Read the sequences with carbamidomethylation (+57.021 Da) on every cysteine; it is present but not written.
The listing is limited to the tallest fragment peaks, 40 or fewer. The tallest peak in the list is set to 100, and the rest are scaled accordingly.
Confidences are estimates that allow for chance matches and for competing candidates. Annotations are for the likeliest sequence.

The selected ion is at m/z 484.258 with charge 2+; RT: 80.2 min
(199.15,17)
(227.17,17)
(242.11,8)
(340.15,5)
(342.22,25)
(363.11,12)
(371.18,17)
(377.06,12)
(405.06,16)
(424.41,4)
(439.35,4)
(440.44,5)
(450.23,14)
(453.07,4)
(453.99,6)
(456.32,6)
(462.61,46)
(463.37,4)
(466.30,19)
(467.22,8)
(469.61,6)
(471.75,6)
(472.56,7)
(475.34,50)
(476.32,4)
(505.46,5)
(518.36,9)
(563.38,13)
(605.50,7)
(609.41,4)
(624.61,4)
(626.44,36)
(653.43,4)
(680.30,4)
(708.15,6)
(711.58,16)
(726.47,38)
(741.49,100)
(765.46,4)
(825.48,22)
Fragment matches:
ion	m/z
y3 +SEK	363.11
y4 +S	450.23
y5 +L	563.38
y6 +Y	726.47
y7 +V	825.48
b2 +(carb)-VV	242.11
b3 +Y	405.06
b4 +L	518.36
b5 +S	605.50
a3	377.06
parent-H2O^2	475.34
Candidates, best first:
1. (carb)-VVYLSSEK: 0.85
Mods: carbamylation on the N-terminus
Molecular formula: C43H70N10O15
Calculated mass: 966.5022 Da
Intensity explained: 34%
Protein: Chromosomal replication initiator protein DnaA (dnaA, P05648)
Position in protein: 177-184
Protein's organism: Bacillus subtilis
Order not shown by the fragments: S6-K8

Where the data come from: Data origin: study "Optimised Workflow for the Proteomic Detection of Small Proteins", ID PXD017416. The sample was obtained from Bacillus subtilis subsp. subtilis str. 168. Sample details: strain: 168 trp+; material: cells; extract: Lys-C digest; method: LTQ Orbitrap Elite, CID. Tandem mass spectra were obtained by CID. Expect fragment mass errors of up to 0.5 m/z.